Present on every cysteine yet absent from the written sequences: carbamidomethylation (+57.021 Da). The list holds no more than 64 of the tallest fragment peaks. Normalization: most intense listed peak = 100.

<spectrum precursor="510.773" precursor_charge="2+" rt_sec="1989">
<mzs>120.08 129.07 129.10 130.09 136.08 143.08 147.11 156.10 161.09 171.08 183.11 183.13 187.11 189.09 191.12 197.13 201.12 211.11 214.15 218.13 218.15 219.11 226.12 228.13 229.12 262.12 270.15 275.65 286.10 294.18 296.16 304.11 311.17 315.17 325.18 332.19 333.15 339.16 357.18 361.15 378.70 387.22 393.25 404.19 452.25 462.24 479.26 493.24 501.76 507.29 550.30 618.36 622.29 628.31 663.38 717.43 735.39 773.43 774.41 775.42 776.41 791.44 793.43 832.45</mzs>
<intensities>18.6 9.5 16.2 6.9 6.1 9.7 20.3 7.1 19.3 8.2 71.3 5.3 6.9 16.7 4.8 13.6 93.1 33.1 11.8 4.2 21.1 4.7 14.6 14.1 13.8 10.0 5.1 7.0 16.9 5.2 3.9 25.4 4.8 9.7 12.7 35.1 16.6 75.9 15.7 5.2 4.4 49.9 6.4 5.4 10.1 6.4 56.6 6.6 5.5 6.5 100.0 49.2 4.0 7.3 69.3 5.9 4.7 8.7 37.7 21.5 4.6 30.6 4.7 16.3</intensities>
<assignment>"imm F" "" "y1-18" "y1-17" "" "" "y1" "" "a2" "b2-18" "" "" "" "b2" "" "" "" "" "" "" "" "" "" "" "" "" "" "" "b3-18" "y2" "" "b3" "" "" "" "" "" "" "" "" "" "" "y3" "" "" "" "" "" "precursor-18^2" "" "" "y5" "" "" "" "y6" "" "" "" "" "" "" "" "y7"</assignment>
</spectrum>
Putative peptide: STDVPQVFK (confidence 0.99)
Modifications: none
Elemental formula: C46H73N11O15
Calculated mass: 1019.5288 Da
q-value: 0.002
Order taken from the database: S1-T2, P5-Q6

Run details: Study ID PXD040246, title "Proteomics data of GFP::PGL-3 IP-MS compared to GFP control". The biological source of the sample is Caenorhabditis elegans. Experimental condition: material: embryos; treatment: heat stress (26 °C); extract: GFP-Trap immunoprecipitation. Enzyme: trypsin. The peptide ions were fragmented by HCD; the mass spectrometer was Orbitrap Exploris 480.